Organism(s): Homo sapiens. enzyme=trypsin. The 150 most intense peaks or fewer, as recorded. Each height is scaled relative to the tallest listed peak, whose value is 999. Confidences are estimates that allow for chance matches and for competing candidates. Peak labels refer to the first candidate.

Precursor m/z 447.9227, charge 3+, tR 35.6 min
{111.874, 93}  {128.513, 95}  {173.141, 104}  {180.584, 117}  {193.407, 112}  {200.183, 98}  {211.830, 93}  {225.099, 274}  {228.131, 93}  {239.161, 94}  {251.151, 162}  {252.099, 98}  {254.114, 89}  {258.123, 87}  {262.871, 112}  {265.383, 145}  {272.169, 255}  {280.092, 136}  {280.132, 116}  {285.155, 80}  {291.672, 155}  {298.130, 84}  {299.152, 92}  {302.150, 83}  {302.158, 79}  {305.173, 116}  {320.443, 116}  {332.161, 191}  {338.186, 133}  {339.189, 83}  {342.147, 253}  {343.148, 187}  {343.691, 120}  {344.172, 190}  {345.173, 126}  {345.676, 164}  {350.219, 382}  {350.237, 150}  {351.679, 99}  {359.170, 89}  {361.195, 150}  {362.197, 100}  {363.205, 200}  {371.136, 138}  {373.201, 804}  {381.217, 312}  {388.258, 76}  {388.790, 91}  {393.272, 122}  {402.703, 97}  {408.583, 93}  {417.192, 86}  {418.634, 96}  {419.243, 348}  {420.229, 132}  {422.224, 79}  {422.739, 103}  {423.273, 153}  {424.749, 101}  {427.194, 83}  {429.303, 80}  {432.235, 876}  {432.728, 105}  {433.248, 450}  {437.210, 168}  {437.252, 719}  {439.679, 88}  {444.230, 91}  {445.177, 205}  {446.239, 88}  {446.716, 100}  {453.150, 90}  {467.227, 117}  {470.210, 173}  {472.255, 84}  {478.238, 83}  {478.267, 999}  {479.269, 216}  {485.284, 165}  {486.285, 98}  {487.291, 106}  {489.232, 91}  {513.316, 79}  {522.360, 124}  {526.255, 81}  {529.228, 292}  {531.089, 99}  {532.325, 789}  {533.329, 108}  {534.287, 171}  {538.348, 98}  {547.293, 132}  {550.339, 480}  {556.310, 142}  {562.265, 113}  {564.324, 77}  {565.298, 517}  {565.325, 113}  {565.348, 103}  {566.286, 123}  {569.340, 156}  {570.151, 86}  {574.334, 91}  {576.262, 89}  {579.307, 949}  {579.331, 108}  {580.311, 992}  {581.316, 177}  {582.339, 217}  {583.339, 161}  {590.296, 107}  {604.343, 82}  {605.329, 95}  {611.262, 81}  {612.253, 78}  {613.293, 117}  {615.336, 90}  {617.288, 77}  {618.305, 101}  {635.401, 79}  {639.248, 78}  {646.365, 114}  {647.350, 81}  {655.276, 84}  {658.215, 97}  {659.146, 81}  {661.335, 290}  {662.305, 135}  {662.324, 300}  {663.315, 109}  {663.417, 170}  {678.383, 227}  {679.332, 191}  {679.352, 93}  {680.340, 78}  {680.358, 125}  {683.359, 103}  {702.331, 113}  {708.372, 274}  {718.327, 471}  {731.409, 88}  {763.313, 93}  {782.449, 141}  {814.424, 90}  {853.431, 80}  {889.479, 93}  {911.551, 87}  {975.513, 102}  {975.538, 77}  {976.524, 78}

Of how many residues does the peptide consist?
The peptide is 12 residues long.

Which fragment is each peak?
381.217 [y3 +YAK], 478.267 [y4 +P], 565.298 [y5 +S], 679.332 [y6 +N], 350.219 [b3 +VIH], 437.252 [b4 +S], 550.339 [b5 +I], 663.417 [b6 +L], 363.205 [y3-H2O], 547.293 [y5-H2O], 661.335 [y6-H2O], 662.305 [y6-NH3], 975.513 [y9-NH3], 556.310 [y10-H2O²⁺], 419.243 [b4-H2O], 532.325 [b5-H2O], 332.161 [int(PYA)], 479.269 [y4 isotope], 533.329 [b5-H2O isotope], 680.340 [y6 isotope], 976.524 [y9-NH3 isotope]

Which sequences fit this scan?
1. VIHSILNSPYAK (almost certain)

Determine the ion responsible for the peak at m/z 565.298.
You are looking at y5 at m/z 565.298, which corresponds to the last 5 residues (SPYAK), charge 1+.

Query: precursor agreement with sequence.
The theoretical value, m/z 447.9224, yields a relative error of +0.8 ppm.

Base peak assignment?
You are looking at y4 at m/z 478.267, which corresponds to the last 4 residues (PYAK), charge 1+.

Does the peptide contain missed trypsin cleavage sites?
It has none.